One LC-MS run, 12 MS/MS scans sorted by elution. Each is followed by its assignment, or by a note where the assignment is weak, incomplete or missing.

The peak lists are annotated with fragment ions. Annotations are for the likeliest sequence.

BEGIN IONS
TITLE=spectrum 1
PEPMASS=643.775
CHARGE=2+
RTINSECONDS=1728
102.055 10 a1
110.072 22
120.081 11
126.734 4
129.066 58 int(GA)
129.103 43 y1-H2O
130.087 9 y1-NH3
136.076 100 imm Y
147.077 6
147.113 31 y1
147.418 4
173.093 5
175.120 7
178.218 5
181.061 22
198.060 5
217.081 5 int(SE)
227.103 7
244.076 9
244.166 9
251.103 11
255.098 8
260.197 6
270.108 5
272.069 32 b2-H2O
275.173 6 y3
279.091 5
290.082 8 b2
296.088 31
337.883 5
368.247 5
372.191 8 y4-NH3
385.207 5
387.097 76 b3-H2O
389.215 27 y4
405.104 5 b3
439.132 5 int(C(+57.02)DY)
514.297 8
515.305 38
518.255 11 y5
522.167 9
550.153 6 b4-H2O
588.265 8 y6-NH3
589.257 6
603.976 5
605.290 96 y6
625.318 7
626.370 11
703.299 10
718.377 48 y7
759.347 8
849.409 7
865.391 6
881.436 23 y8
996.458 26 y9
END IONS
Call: EC(+57.02)DYLSENGAK selected as M+1 [99%]
PTMs: carbamidomethylation on C2 | Share of listed intensity explained: 67% | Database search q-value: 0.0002 | Observed mass: 1285.535 Da (M+1 peak)

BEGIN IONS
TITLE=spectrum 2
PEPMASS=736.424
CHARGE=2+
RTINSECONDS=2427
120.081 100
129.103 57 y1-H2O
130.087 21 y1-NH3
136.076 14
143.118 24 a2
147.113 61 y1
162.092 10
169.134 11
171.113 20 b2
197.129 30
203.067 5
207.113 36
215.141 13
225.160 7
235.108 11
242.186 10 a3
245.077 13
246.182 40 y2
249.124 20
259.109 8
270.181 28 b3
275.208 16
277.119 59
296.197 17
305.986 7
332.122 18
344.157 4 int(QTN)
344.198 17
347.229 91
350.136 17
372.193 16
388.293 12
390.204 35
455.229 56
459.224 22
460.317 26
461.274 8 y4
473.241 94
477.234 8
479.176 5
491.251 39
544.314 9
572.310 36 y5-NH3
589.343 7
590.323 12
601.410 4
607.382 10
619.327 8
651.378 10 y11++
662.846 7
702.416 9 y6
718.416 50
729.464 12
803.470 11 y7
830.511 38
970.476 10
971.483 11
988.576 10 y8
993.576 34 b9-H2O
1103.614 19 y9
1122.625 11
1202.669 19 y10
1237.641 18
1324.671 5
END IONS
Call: GIVVDK(+57.02)TLQTNVK [75%]; else something else [25%]
Observed mass: 1470.833 Da

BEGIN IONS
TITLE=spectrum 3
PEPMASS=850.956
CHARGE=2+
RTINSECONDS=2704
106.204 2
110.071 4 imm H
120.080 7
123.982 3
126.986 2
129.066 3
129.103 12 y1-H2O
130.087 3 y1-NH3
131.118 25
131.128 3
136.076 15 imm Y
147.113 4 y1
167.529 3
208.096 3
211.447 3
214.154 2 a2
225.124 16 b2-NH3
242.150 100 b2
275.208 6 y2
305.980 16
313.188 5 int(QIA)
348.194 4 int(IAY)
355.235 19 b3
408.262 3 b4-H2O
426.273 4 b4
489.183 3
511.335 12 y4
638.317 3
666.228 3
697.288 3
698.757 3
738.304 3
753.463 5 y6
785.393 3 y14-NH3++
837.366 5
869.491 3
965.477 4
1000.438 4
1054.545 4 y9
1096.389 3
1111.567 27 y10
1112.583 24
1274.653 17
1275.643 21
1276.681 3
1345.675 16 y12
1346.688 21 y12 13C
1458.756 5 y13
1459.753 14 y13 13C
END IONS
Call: LQIAYGGEDLEHVKK selected as M+1 [99%]
PTMs: none | Share of listed intensity explained: 64% | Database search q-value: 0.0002 | Observed mass: 1699.897 Da (M+1 peak)

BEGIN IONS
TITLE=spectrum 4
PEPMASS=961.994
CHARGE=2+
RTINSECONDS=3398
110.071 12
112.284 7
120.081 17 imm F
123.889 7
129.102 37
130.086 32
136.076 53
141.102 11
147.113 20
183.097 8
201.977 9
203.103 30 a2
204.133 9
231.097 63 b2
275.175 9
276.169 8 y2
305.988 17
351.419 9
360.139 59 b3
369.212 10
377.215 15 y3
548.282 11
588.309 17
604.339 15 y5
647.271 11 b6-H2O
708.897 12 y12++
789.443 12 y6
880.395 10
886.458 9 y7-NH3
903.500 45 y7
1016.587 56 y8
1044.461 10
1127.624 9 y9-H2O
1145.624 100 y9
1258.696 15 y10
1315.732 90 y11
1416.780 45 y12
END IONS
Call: TEEFTGIEINK(+57.02)NITTR [90%]
PTMs: carbamidomethylation on K11 | Share of listed intensity explained: 67% | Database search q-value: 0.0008 | Observed mass: 1921.973 Da

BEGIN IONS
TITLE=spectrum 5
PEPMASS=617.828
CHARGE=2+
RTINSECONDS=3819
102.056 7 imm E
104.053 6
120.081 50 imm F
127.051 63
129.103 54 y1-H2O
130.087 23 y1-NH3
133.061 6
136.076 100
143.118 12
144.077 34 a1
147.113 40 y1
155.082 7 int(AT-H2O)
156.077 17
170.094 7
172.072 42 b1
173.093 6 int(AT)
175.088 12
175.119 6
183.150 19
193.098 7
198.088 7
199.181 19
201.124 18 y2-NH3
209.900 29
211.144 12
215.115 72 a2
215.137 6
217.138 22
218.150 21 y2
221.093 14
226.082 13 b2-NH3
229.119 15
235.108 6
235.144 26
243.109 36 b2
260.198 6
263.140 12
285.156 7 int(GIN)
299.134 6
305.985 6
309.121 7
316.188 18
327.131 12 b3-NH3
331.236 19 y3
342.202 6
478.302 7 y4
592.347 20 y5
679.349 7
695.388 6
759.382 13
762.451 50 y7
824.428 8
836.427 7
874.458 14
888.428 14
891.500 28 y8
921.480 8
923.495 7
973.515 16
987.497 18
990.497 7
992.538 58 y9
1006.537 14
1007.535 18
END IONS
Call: (+57.02)-NATEGINFLAK [85%]; else something else [15%]
PTMs: carbamidomethylation on the N-terminus | Share of listed intensity explained: 50% | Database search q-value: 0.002 | Observed mass: 1233.641 Da

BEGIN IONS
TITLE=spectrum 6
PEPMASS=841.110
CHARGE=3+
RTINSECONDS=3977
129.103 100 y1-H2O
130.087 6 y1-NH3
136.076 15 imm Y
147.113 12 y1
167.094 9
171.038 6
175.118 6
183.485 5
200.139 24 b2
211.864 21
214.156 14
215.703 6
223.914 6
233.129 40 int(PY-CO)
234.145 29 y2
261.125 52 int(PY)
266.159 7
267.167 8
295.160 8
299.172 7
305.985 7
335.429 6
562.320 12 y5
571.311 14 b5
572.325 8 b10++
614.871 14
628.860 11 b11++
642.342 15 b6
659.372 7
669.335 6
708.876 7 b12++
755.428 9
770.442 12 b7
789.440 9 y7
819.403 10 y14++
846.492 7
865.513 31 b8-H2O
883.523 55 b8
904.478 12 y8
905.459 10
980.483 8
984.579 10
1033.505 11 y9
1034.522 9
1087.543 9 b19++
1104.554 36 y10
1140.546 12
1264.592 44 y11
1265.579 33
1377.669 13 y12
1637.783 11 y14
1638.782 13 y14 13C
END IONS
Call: KALEEAKIPYIC(+57.02)AEDNLTNISK selected as M+1 [99%]
PTMs: carbamidomethylation on C12 | Share of listed intensity explained: 72% | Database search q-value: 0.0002 | Observed mass: 2520.308 Da (M+1 peak)

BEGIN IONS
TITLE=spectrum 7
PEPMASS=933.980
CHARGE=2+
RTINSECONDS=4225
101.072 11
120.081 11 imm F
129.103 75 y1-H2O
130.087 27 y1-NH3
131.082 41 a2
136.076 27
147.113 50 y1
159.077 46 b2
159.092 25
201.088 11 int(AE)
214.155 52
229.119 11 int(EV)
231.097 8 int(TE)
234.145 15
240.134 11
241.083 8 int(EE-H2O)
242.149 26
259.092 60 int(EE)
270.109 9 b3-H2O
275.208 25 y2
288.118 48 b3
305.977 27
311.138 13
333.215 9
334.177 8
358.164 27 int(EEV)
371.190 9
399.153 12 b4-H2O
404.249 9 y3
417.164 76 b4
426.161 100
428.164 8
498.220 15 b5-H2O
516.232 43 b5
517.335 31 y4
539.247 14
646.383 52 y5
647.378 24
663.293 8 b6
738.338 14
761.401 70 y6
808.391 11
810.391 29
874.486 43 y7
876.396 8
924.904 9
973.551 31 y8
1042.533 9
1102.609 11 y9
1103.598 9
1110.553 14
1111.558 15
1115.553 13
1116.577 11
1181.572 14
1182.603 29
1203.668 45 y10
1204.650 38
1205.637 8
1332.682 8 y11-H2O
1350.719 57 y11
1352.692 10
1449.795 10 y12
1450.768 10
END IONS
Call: SAEEVFTEVLN(+0.98)EIEKK selected as M+1 [90%]
PTMs: deamidation on N11 | Share of listed intensity explained: 61% | Observed mass: 1865.945 Da (M+1 peak)

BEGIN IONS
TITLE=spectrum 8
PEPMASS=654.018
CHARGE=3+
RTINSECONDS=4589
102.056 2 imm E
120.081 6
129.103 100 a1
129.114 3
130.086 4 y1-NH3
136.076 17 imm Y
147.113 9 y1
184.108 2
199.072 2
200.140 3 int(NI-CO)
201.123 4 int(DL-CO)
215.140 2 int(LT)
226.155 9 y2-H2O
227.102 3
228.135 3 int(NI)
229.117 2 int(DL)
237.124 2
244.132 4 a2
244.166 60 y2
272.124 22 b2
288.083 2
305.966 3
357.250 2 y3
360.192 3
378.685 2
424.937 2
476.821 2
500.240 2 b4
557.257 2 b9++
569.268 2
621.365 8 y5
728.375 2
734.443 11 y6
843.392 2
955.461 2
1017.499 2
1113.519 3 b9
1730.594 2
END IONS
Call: (+57.02)-VDLDNKQENILTYIPK [70%]; else something else [30%]
Observed mass: 1959.032 Da

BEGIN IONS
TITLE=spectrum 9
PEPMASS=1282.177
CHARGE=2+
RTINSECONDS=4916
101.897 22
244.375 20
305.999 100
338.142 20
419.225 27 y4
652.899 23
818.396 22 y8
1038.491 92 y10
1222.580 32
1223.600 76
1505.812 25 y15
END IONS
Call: LGINSDKEVTGIIAIGYGENVSNAK selected as M+1 [60%]; else something else [40%]
Observed mass: 2562.339 Da (M+1 peak)

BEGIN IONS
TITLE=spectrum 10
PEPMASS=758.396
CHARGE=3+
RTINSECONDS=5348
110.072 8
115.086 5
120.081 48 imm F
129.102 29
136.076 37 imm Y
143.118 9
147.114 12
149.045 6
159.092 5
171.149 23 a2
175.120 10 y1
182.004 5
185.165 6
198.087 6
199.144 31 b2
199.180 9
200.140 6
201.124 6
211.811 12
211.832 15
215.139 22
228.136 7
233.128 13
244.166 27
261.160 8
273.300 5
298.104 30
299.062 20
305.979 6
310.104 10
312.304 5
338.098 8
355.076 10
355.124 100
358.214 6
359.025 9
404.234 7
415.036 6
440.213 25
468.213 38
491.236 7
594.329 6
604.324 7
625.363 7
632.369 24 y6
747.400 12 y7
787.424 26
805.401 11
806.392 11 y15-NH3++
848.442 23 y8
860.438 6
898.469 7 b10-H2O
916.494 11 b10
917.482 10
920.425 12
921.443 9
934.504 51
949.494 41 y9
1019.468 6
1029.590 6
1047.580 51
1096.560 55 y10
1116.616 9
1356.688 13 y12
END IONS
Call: VVIFGAGTGNPYFTTDTTAALR selected as M+1 [90%]
PTMs: none | Share of listed intensity explained: 32% | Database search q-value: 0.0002 | Observed mass: 2272.166 Da (M+1 peak)

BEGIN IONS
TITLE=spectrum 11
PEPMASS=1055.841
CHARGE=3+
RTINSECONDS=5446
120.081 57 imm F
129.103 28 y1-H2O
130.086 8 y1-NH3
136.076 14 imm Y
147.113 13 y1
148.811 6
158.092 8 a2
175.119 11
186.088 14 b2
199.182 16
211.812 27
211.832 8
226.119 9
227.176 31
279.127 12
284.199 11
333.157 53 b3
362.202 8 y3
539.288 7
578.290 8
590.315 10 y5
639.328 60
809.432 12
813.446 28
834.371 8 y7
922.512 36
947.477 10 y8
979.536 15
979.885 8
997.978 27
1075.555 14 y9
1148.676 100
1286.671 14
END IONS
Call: NAFINSNLEQKEEFDFYKIEDLDQSK selected as M+1 [85%]; else something else [15%]
PTMs: none | Share of listed intensity explained: 36% | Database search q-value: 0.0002 | Observed mass: 3164.501 Da (M+1 peak)

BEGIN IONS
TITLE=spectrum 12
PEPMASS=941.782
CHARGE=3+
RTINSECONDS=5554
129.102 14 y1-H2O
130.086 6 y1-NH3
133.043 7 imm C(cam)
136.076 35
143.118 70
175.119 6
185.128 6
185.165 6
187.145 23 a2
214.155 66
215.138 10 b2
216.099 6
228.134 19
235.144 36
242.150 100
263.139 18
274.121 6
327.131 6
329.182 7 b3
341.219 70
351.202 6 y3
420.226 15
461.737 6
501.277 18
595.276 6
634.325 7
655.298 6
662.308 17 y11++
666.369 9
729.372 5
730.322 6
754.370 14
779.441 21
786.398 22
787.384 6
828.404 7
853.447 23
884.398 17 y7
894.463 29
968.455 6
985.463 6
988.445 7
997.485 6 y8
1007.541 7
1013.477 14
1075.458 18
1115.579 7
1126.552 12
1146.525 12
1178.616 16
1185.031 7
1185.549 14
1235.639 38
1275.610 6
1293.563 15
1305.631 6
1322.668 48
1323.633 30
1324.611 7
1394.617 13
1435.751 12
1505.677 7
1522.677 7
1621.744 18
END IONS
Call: TLNVSPDEVATIGDSPNDIC(+57.02)MLEGFK selected as M+1 [60%]; else something else [40%]
Observed mass: 2822.324 Da (M+1 peak)

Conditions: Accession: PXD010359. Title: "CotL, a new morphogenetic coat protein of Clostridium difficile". The sample derives from Clostridioides difficile 630. Conditions of this sample: strain: 630; material: spores; extract: total spore proteins, urea 8 M. Digested with trypsin. Fragmentation by HCD; spectra measured on Q Exactive HF.